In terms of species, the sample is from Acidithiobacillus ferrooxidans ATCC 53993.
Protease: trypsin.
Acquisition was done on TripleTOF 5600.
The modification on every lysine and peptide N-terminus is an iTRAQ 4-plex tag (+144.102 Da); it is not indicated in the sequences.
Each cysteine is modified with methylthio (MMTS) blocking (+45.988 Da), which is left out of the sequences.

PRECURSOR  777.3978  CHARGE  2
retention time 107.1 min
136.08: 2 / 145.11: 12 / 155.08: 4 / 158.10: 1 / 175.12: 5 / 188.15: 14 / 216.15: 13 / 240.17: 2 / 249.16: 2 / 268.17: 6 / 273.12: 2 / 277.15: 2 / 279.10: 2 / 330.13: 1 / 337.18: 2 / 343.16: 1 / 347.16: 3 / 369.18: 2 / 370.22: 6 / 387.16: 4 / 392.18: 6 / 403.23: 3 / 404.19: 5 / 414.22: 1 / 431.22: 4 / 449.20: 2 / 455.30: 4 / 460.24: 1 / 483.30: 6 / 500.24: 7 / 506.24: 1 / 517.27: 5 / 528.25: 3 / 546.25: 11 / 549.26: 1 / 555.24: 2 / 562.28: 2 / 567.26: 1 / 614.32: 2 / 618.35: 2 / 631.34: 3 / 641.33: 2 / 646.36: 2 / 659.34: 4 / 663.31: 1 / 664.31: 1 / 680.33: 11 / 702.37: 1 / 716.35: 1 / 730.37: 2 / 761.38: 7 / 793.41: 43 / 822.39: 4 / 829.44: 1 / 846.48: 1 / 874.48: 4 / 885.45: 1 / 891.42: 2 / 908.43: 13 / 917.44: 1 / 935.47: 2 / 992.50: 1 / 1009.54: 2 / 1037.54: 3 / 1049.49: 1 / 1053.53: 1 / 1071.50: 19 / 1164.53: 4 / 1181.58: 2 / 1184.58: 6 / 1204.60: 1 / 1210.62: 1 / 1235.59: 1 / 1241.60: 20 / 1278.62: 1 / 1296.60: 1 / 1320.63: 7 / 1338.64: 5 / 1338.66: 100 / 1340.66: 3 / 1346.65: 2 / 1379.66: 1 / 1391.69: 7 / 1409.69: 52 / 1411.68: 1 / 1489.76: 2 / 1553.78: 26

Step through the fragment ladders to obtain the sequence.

Neutral precursor mass: 1552.781 Da, from m/z 777.3978 at charge 2+.

y ladder as read from the C-terminus, with water plus a proton (19.018) as the base:
y1 175.12: +156.10 = R
y3 347.16: +172.04 = perhaps D + G (order unknown)
y4 404.19: +57.03 = G
y5 517.27: +113.08 = L/I
y6 680.33: +163.06 = Y
y7 793.41: +113.08 = L/I
y8 908.43: +115.02 = D
y9 1071.50: +163.07 = Y
y10 1184.58: +113.08 = L/I
y11 1241.60: +57.02 = G
y12 1338.66: +97.06 = P
Delta (MH+ - last y): 215.13 = A with the terminal +144.10

We read the b series from the N-terminus, starting from a proton (1.007):
b1 216.15: +215.14 = A with the terminal +144.10
b3 370.22: +154.07 = perhaps G + P (order unknown)
b4 483.30: +113.08 = L/I
b5 646.36: +163.06 = Y
b6 761.38: +115.02 = D
b7 874.48: +113.10 = L/I
b8 1037.54: +163.06 = Y

These singly charged ions give only part of the sequence: APGLYDLYLG<gap 172.04>R. I and L are not distinguished.

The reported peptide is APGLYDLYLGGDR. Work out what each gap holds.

GD accounts for the 172.04 gap (calc. 172.048).
Peptide mass: 1552.801 Da (calculated).

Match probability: 99%
Peak assignments: {"136.08": "immonium Y", "158.10": "y1-NH3", "175.12": "y1", "188.15": "a1", "216.15": "b1", "273.12": "y2-NH3", "330.13": "y3-NH3", "347.16": "y3", "370.22": "b3", "387.16": "y4-NH3", "392.18": "internal LYD", "404.19": "y4", "449.20": "internal GLYD", "455.30": "a4", "483.30": "b4", "500.24": "y5-NH3", "517.27": "y5", "546.25": "internal PGLYD", "555.24": "internal YDLY", "646.36": "b5", "659.34": "internal PGLYDL", "663.31": "y6-NH3", "680.33": "y6", "761.38": "b6", "793.41": "y7", "874.48": "b7", "891.42": "y8-NH3", "908.43": "y8", "1009.54": "a8", "1037.54": "b8", "1071.50": "y9", "1184.58": "y10", "1241.60": "y11", "1320.63": "y12-H2O", "1338.66": "y12", "1379.66": "b12"}